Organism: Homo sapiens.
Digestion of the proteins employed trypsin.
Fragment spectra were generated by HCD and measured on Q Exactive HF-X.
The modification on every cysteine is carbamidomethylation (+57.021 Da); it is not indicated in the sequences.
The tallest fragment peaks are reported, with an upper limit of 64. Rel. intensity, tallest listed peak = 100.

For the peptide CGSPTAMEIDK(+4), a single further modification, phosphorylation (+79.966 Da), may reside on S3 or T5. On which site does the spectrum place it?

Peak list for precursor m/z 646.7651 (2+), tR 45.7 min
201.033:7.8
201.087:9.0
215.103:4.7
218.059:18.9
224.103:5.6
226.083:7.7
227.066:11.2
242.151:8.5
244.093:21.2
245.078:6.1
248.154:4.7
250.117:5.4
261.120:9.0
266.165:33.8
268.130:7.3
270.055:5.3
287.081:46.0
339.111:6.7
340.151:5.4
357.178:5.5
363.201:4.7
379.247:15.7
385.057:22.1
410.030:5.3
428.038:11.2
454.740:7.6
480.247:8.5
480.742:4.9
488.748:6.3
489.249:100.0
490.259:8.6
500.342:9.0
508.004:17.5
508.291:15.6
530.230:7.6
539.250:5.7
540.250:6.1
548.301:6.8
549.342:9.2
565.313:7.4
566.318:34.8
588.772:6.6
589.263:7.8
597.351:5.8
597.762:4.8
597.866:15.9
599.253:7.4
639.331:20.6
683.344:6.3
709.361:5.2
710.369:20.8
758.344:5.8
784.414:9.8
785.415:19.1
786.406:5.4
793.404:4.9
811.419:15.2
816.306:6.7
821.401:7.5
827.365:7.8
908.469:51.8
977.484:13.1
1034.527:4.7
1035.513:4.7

The site is S3, that is, CGS(ph)PTAMEIDK(+4). Putting the modification on S3 matches b(3) at 385.057, y(7) at 811.419 and y(8) at 908.469; putting it on T5 does not.

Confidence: 0.99
Fragment matches: 266.165 is y(2) | 379.247 is y(3) | 508.291 is y(4) | 639.331 is y(5) | 710.369 is y(6) | 811.419 is y(7) | 908.469 is y(8) | 454.740 is y(8) 2+ | 218.059 is b(2) | 385.057 is b(3) | 248.154 is y(2)-H2O | 793.404 is y(7)-H2O | 977.484 is y(9)-H3PO4 | 489.249 is y(9)-H3PO4 2+ | 287.081 is b(3)-H3PO4 | 816.306 is b(8)-H3PO4 | 530.230 is internal PTAME